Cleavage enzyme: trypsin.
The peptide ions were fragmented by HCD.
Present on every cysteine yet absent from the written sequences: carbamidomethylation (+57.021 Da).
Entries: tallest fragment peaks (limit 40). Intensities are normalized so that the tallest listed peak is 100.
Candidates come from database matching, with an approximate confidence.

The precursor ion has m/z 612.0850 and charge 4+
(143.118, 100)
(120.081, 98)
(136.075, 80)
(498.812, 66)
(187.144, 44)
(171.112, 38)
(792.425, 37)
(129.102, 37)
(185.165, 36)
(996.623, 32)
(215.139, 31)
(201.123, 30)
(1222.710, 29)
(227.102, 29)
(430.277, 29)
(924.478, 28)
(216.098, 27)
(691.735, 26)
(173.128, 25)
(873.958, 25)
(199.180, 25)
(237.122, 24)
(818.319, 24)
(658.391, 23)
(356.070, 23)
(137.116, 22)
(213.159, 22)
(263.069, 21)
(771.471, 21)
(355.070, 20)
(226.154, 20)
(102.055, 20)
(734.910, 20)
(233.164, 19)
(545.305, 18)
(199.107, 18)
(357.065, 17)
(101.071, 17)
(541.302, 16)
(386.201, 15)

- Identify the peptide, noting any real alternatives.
  GINTLVTYDM[+15.9949]VPEPKIIDAALR [secure]

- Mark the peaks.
  102.055,imm(E)
136.075,imm(Y)
143.118,a2
171.112,b2
173.128,int. VT-CO
185.165,int. LV-CO
187.144,int. TL-CO
199.107,int. PE-CO
201.123,int. VT
213.159,int. LV
215.139,int. TL
216.098,int. NT
226.154,int. PK
227.102,int. PE
263.069,int. DM[+15.9949]
386.201,b4
430.277,y4
498.812,y9 2+
545.305,y5
658.391,y6
734.910,y13 2+
771.471,y7
792.425,y14 2+
873.958,y15 2+
924.478,y16 2+
996.623,y9
1222.710,y11

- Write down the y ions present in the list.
  y4, y5, y6, y7, y9, y11, y13, y14, y15 and y16.

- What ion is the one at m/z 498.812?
  Peak at m/z 498.812, assigned y9 2+: the last 9 residues (PKIIDAALR), charge 2+.

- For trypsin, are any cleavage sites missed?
  The enzyme failed to cut after K15, giving a count of 1.

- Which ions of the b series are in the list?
  b2 and b4.